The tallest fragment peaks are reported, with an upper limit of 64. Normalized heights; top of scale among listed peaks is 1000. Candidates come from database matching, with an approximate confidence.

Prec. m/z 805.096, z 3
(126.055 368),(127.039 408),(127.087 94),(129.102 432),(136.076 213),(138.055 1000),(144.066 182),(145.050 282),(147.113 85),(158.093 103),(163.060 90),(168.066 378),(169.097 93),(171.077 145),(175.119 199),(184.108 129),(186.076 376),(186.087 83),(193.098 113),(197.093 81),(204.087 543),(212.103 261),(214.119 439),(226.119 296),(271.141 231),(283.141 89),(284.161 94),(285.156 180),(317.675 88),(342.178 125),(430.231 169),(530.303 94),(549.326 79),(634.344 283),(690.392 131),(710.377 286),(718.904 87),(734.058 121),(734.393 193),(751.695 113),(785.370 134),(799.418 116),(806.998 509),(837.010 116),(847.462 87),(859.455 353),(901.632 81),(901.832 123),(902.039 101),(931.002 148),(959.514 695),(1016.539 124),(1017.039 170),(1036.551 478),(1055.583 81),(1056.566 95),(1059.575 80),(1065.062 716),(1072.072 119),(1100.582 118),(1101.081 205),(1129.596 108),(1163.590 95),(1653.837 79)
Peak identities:
* 175.119 = y1+ +R
* 634.344 = y5+
* 317.675 = y5++
* 859.455 = y7+ +PQ
* 430.231 = y7++
* 1055.583 = y9+ +PV
* 718.904 = y13++
* 959.514 = y17++
* 1016.539 = y18++ +N
* 1065.062 = y19++ +P
* 710.377 = y19+++
* 1100.582 = y20++ +A
* 734.058 = y20+++
* 214.119 = b2+ +VN
* 285.156 = b3+ +A
* 158.093 = y1-NH3+
* 197.093 = b2-NH3+
* 799.418 = precursor-NH3+++
* 226.119 = internal PGA
* 283.141 = internal NAP
* 734.393 = y20+++ isotope
* 1017.039 = y18++ isotope
* 1101.081 = y20++ isotope
ID: VNAPNPQQQRPGAPVPQPPAH[Carbamidomethyl]R, 0.35

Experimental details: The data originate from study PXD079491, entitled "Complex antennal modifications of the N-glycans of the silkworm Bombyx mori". The biological source of the sample is Bombyx mori. Proteolysis was carried out with trypsin. Instrument = Q Exactive HF; fragmentation = HCD.